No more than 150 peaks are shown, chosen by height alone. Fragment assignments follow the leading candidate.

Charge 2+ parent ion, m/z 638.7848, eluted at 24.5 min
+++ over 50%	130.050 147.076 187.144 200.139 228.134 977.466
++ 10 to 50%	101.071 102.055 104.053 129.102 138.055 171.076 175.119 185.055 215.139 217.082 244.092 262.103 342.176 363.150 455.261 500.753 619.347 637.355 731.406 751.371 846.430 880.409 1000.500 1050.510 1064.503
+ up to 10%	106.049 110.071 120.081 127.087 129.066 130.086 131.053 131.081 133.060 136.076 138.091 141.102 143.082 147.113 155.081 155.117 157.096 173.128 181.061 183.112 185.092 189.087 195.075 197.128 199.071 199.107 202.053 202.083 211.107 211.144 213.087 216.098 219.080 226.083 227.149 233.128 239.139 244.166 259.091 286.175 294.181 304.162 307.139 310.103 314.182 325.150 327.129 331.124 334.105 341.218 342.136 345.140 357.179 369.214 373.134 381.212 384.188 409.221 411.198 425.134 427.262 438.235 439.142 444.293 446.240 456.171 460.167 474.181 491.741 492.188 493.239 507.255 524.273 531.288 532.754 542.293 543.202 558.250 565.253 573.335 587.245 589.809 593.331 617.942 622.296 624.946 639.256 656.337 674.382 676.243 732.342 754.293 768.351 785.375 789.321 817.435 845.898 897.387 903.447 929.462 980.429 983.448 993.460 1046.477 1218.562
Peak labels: y1 (147.076), y2 (262.103), y3 (363.150), y4 (492.188), b2 (228.134), b3 (342.176), b4 (455.261), b5 (542.293), b6 (656.337), b7 (785.375), y1-H2O (129.066), y1-NH3 (130.050), y2-H2O (244.092), y3-H2O (345.140), y4-H2O (474.181), b2-NH3 (211.107), b3-NH3 (325.150), b4-NH3 (438.235), b7-NH3 (768.351), b8-NH3 (897.387), a2 (200.139), a3 (314.182), a4 (427.262), internal-SNE (331.124), internal-LNL (341.218), internal-NEE (373.134), internal-SNEE (460.167), immonium Q (101.071), immonium E (102.055), y1-NH3 13C (131.053)
Best match: NLNLSNEETDQ
Probability: 0.99
PTMs: none; Theoretical neutral mass: 1275.5579 Da; Matched intensity: 41%; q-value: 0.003; Source protein: Partner and localizer of BRCA2 (PALB2, Q86YC2); Taxon: Homo sapiens

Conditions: Sample origin: Homo sapiens. The digesting enzyme was trypsin. Which instrument and fragmentation? Q Exactive and HCD.